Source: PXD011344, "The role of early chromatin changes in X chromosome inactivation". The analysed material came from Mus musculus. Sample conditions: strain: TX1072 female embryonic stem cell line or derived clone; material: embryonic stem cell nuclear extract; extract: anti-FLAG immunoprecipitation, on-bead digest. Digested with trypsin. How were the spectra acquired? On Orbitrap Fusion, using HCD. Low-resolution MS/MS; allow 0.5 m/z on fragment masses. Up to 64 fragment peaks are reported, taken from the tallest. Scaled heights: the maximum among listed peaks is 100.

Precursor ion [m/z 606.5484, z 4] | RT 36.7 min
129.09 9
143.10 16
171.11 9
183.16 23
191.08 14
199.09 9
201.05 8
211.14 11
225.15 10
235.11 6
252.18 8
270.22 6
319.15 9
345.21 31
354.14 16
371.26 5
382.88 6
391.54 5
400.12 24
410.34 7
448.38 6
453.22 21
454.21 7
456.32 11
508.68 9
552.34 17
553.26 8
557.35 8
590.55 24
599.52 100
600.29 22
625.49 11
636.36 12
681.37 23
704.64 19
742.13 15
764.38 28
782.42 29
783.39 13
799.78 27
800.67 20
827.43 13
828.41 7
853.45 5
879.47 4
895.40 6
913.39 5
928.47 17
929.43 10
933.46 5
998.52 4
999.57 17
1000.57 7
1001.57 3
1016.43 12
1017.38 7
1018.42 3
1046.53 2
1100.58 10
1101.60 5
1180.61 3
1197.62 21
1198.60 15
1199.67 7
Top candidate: SHEVVETMCPLPTATTGNVHTAK (99%)
Molecular formula: C102H167N29O35S2 | Error: +1.0 ppm | Share of listed intensity explained: 65% | Protein: KN motif and ankyrin repeat domain-containing protein 2 (Kank2, Q8BX02) | Protein's organism: Mus musculus | Precursor neutral mass: 2422.164 Da | Order taken from the database: S1-H2, T16-V19, T21-K23
Interpreted peaks:
y1-H2O	129.09
y2-NH3	201.05
b2	225.15
y3	319.15
b3	354.14
y12+++	400.12
b4	453.22
b4 isotope	454.21
y4	456.32
b9++	508.68
b5	552.34
b5 isotope	553.26
b10++	557.35
y12-H2O++	590.55
y12++	599.52
b6	681.37
y14++	704.64
b7-H2O	764.38
b7	782.42
b7 isotope	783.39
y8	827.43
y8 isotope	828.41
b8-H2O	895.40
b8	913.39
y9	928.47
y9 isotope	929.43
b9-H2O	998.52
y10	999.57
y10 isotope	1000.57
b9	1016.43
b9 isotope	1017.38
y11	1100.58
y11 isotope	1101.60
y12-NH3	1180.61
y12	1197.62
y12 isotope	1198.60